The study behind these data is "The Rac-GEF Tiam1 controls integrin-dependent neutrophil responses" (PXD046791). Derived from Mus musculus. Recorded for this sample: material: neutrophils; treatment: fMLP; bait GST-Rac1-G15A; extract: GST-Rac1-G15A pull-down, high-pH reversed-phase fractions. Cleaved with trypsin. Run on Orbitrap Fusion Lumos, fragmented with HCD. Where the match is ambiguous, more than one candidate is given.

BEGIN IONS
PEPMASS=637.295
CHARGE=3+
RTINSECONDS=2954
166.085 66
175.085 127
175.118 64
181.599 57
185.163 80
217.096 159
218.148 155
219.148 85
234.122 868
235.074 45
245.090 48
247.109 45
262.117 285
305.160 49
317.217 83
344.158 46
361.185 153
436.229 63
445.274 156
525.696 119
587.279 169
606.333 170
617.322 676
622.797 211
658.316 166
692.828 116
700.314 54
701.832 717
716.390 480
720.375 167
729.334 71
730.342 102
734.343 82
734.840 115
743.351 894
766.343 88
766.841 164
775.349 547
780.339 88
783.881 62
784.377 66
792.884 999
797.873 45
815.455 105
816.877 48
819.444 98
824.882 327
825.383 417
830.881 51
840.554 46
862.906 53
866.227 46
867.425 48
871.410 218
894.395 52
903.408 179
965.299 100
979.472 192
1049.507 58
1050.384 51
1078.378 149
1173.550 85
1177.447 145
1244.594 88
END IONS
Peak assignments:
175.12	y1
234.12	a2
235.07	M(ox)S internal
245.09	b2-NH3
247.11	VM(ox) internal
262.12	b2
305.16	y2-NH3
344.16	b3-NH3
361.19	b3
436.23	y3
587.28	y9^2+
606.33	y5
622.80	y10^2+
658.32	y11^2+
692.83	y12-H2O^2+
701.83	y12^2+
720.38	y6
743.35	y13-CH4SO^2+
766.34	y13-H2O^2+
766.84	y13-NH3^2+
775.35	y13^2+
792.88	y14-CH4SO^2+
819.44	y7
824.88	y14^2+
825.38	y14^2+ 13C
979.47	y8
1173.55	y9
1244.59	y10
Possible sequences:
* NFVM(ox)SAAH(cam)C(cam)VNGLNFR | 90%
Modified residues: oxidation on M4, carbamidomethylation on H8 and carbamidomethylation on C9
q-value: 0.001
Precursor neutral mass: 1908.863 Da
Order taken from the database: N1-F2, G12-L13, N14-F15